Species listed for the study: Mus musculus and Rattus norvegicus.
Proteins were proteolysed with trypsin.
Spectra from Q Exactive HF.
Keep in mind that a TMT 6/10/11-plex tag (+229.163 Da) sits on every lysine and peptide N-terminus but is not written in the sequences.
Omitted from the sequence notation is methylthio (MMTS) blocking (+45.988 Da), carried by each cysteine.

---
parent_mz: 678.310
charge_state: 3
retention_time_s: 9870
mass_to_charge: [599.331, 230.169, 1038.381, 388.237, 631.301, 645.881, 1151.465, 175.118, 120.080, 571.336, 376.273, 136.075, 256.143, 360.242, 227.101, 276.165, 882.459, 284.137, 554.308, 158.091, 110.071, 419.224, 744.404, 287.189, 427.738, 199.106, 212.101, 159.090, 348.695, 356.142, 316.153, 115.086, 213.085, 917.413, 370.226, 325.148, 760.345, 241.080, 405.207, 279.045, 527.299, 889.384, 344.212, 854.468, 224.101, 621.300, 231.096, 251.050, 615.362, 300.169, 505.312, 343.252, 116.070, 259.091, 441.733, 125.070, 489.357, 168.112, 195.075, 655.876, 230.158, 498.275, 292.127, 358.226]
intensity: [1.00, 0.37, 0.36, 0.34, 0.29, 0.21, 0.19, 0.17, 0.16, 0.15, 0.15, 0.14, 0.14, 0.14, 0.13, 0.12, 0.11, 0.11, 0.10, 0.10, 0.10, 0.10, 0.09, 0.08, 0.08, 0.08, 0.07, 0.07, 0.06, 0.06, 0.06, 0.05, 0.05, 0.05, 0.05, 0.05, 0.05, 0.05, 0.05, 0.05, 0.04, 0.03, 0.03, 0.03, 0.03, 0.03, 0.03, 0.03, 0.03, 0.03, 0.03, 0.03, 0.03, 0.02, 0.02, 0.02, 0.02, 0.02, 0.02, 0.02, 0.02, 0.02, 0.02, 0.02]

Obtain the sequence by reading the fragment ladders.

Precursor: m/z 678.310; charge: 3+; neutral mass: 2031.908 Da.

y series (read from the C-terminus; start 19.018, water plus a proton):
y1 175.118: +156.100 = R
y2 276.165: +101.047 = T
y3 405.207: +129.042 = E
y5 631.301: +226.094 = a gap, perhaps E + P
y6 760.345: +129.044 = E
y7 889.384: +129.039 = E
y8 1038.381: +148.997 = C(+45.99)
y9 1151.465: +113.084 = L/I
From the last y ion to the whole peptide (MH+): 881.45 = a gap (residues unknown)

Starting from a proton (1.007), the b series reads from the N-terminus:
b1 287.189: +286.182 = G with the terminal +229.16
b2 388.237: +101.048 = T
b4 599.331: +211.094 = a gap, perhaps N + P
b6 882.459: +283.128 = a gap, perhaps P + W

So far the sequence reads GT<211.094><283.128>LCEE<226.094>ETR, with masses in place of the unread parts. Mass does not tell L from I, so L stands for either.

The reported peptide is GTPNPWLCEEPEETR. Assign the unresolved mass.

- PN: calculated 211.096, observed 211.094
- PW: calculated 283.132, observed 283.128
- PE: calculated 226.095, observed 226.094
Peptide mass: 2031.923 Da (calculated).

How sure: secure, 99%
Fragment matches: y1-NH3+ = 158.091 | imm(W) = 159.090 | y1+ = 175.118 | internal-TP = 199.106 | internal-PN = 212.101 | internal-ET-H2O = 213.085 | internal-EP = 227.101 | intact tag = 230.169 | internal-ET = 231.096 | internal-EE-H2O = 241.080 | internal-CE-CO = 251.050 | internal-PW-CO = 256.143 | internal-EE = 259.091 | y2+ = 276.165 | internal-CE = 279.045 | internal-PW = 284.137 | b1+ = 287.189 | internal-WL = 300.169 | y5++ = 316.153 | internal-EEP = 356.142 | a2+ = 360.242 | b2-H2O+ = 370.226 | b2+ = 388.237 | y3+ = 405.207 | a4+ = 571.336 | b4+ = 599.331 | y5+ = 631.301 | y6+ = 760.345 | a6+ = 854.468 | b6+ = 882.459 | y7+ = 889.384 | y8+ = 1038.381 | y9+ = 1151.465